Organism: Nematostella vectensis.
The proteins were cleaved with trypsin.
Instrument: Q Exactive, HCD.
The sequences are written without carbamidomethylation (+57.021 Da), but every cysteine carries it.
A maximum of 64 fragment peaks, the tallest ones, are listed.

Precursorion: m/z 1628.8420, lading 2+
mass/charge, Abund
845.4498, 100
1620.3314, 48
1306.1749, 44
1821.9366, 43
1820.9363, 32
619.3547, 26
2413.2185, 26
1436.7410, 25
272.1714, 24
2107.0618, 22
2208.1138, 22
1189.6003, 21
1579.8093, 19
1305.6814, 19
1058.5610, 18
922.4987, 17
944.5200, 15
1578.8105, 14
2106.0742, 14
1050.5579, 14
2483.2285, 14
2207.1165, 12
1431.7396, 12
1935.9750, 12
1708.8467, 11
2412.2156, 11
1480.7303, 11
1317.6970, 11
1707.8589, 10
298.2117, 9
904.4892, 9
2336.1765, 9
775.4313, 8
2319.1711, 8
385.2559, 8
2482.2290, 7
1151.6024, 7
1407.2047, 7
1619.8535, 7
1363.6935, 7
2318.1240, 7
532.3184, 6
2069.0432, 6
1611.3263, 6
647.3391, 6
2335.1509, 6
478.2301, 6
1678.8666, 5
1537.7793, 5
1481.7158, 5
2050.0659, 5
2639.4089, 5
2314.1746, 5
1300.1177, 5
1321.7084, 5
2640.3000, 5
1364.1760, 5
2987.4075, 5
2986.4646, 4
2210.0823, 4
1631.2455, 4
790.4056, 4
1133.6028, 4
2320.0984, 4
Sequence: LAIFSDKFQTGLDLEFNKMNVPESFLPR
Estimated confidence: 0.99
Alternatives: none
Mods: none; Calculated mass: 3255.6638 Da; Precursor error: +1.7 ppm; Share of listed intensity explained: 85%; From protein: Vitellogenin (NEMVEDRAFT_v1g205229, A7S177); Organism: Nematostella vectensis; Neutral mass: 3255.669 Da; Stretches of unproven order: L1-I3, F4-S5, G11-L12, P22-E23, S24-F25, P27-R28
Annotated peaks:
272.1714 → y2
385.2559 → y3
619.3547 → y5
845.4498 → y7
944.5200 → y8
1058.5610 → y9
1189.6003 → y10
1317.6970 → y11
1431.7396 → y12
1578.8105 → y13
1707.8589 → y14
1820.9363 → y15
1935.9750 → y16
2106.0742 → y18
2207.1165 → y19
2335.1509 → y20
2482.2290 → y21
1305.6814 → y22 2+
298.2117 → b3
532.3184 → b5
647.3391 → b6
775.4313 → b7
922.4987 → b8
1050.5579 → b9
1151.6024 → b10
1321.7084 → b12
1436.7410 → b13
1678.8666 → b15
2412.2156 → b21
2318.1240 → y20-NH3
904.4892 → b8-H2O
1133.6028 → b10-H2O
2050.0659 → b18-H2O
1620.3314 → precursor-NH3 2+
478.2301 → FSDK internal
1306.1749 → y22 2+ isotope
1579.8093 → y13 isotope
1821.9366 → y15 isotope
2107.0618 → y18 isotope
2208.1138 → y19 isotope
2413.2185 → b21 isotope
2483.2285 → y21 isotope